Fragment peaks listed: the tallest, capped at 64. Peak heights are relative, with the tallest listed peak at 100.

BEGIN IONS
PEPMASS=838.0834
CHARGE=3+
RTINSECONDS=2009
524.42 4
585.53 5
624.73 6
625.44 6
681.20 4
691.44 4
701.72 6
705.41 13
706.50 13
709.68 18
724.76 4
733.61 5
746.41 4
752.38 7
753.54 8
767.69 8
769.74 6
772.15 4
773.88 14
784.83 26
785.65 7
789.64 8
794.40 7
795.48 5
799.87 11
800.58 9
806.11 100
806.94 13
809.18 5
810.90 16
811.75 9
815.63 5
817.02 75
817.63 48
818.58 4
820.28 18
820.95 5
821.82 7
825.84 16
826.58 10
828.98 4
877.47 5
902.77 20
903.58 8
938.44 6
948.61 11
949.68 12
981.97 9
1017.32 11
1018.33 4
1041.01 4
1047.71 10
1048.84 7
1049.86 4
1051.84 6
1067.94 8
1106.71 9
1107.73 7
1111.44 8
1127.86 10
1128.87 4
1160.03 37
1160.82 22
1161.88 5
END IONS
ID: PPPSTASAPAAVNSSASADKPLSNM(+15.99)K
Match probability: 98%
Calculated monoisotopic mass: 2511.2275 Da | Backbone bonds with an ion: 9 of 25 | Observed mass: 2511.228 Da | Termini: one end was not made by the enzyme | Residues the ladder does not order: P3-T5, S7-A8, P9-A10, A11-V12, N13-A16, S17-K20, P21-K26
Matched peaks:
y6: 705.41
y10: 1106.71
y14^2: 733.61
y18^2: 902.77
y20^2: 981.97
y21^2: 1017.32
y24^2: 1160.03
y25^3: 806.11
b10: 877.47
b12: 1047.71
y7-H2O: 815.63
b8-H2O: 691.44
y8 or b11: 948.61
b12 M+1: 1048.84
y10 M+1: 1107.73

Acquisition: Organism: Homo sapiens. The protein sample was treated with trypsin for digestion. Fragment tolerance: 0.5 m/z.